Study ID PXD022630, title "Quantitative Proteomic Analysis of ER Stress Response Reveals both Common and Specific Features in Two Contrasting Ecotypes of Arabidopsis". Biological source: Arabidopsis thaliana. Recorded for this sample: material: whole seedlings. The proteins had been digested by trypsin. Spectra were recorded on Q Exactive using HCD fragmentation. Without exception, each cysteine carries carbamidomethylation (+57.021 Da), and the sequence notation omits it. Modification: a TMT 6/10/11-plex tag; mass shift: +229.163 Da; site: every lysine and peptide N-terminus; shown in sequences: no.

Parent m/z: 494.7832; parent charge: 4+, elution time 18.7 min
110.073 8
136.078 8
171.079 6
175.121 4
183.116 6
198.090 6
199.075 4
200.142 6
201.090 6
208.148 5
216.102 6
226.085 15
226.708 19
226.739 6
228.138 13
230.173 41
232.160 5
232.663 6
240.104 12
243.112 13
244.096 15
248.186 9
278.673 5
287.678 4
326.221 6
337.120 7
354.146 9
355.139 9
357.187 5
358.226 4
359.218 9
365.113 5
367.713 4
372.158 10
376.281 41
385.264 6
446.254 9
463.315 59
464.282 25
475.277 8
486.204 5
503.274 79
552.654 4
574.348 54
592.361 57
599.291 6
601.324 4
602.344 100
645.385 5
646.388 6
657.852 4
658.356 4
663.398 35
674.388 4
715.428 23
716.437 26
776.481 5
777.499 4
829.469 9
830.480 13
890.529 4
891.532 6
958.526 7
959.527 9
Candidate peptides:
1) ESGVINEQNLAESK (50%)
2) ESGVINEQNIAESK (50%)
The sequence fits with Ile and with Leu.
Identified fragments, taking the likeliest candidate:
ion	m/z
b(4)	602.344
b(3)	503.274
y(2)	463.315
y(3)	592.361
y(3)-H2O	574.348
y(1)	376.281
intact tag	230.173
y(4)	663.398
b(5)	715.428
int(NE-H2O)	226.085
int(NE)	244.096
int(IN)	228.138
int(QN)	243.112
int(NEQ)	372.158
b(2)	446.254
b(1)	359.218
b(6)	829.469
int(NEQ-H2O)	354.146
a(3)	475.277
b(7)	958.526
int(NE-CO)	216.102
int(IN-CO)	200.142
int(AE)	201.090
y(4)-H2O	645.385
y(5)	776.481
int(INE)	357.187
y(2) 2+	232.160
int(NEQN)	486.204
y(3)-H2O 2+	287.678
y(6)	890.529